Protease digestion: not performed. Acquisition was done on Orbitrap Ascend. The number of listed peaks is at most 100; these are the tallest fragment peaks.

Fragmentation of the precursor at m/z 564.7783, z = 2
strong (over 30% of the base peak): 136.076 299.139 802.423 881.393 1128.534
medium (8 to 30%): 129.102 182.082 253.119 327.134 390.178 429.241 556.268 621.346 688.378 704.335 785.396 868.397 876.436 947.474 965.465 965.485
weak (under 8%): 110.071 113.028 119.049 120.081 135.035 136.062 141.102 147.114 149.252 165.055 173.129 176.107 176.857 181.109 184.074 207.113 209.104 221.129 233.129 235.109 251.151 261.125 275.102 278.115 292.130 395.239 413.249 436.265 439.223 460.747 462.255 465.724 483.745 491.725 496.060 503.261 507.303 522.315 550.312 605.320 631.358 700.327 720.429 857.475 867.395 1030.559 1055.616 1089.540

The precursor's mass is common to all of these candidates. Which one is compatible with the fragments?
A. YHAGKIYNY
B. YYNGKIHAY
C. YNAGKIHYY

YYNGKIHAY, choice B.

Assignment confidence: 0.99
Fragment ions:
110.071  immonium H
136.076  immonium Y
181.109  int(HA-CO)
182.082  y1
209.104  int(HA)
235.109  y2-H2O
251.151  int(IH)
253.119  y2
278.115  int(YN)
299.139  a2
327.134  b2
390.178  y3
413.249  int(NGKI)
436.265  int(GKIH)
465.724  b8-NH3^2
503.261  y4
556.268  precursor-NH3^2
631.358  y5
688.378  y6
785.396  y7-NH3
802.423  y7
876.436  b7
947.474  b8
965.485  y8